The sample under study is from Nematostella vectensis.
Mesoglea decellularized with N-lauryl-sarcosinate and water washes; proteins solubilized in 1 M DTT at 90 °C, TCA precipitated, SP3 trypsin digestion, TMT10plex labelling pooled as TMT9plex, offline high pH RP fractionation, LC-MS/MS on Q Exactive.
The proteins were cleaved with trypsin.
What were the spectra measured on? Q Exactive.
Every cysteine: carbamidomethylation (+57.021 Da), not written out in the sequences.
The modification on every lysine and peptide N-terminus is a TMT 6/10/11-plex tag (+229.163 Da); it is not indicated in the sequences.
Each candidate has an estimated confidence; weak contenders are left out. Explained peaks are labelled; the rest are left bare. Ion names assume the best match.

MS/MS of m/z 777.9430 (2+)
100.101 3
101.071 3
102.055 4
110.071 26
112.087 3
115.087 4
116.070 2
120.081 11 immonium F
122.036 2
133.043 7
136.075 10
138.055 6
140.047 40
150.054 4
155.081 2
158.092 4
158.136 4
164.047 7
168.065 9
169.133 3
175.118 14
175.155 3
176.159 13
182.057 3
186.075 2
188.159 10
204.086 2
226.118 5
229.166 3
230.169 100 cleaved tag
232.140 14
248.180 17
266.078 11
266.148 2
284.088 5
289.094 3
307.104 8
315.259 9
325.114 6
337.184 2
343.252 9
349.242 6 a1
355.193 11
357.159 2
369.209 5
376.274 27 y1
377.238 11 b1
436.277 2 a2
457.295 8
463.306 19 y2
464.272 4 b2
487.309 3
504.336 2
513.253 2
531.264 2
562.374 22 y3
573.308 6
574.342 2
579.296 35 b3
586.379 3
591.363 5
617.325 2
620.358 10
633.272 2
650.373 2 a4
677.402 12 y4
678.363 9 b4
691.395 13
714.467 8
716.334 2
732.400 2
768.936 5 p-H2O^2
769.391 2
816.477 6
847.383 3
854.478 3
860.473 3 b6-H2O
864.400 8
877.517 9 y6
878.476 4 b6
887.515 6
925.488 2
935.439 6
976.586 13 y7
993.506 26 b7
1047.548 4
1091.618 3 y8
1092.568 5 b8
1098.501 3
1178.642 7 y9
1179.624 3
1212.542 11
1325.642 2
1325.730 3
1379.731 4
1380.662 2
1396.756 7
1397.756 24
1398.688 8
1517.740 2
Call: FSDVTVDVSK, high, 99%
Chemical formula: C64[13C]8H117N13[15N]2O22 | Calculated mass: 1553.8707 Da | Mass error: +0.5 ppm | Share of listed intensity explained: 41% | Cleavages seen: 8 of 9 | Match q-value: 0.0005 | Source protein: Endothelin-converting enzyme 1 (NEMVEDRAFT_v1g208887, A7S9L3) | Protein positions: 469-478 | Neutral mass: 1553.871 Da | Residues whose order the peaks leave open: T5-V6